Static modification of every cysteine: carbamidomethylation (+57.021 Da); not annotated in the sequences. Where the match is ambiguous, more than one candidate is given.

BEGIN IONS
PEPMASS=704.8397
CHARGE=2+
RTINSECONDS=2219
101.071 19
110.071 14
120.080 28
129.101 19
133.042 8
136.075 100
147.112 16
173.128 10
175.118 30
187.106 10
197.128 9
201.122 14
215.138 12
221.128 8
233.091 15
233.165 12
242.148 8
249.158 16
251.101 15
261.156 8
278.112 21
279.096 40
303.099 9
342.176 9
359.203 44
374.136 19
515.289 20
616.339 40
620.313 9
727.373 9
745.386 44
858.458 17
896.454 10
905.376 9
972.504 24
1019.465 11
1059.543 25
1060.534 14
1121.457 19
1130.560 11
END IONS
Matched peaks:
- imm Y, 136.075
- y1, 175.118
- int VP, 197.128
- a2, 251.101
- b2, 279.096
- y3-NH3, 342.176
- y3, 359.203
- y5, 515.289
- y6, 616.339
- y7-H2O, 727.373
- y7, 745.386
- y8, 858.458
- y9, 972.504
- y10, 1059.543
- y11, 1130.560
Top candidate: YDASNLETGVPSR (prob. 0.99)
Modifications: none
Chemical formula: C59H93N17O23
Cleavages seen: 9 of 12
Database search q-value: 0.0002
Observed mass: 1407.665 Da
Termini: one end was not made by the enzyme
Order not fixed by the main ion series: Y1-D2, G9-V10, P11-S12

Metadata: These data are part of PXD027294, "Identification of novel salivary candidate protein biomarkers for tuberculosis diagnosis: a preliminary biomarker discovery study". Taxon: Homo sapiens. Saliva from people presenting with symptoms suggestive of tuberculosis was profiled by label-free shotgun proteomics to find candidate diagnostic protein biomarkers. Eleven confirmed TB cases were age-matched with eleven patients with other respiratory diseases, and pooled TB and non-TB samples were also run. Sample details: material: saliva. The enzyme used for digestion was trypsin. MS instrument: Q Exactive | fragmentation: HCD.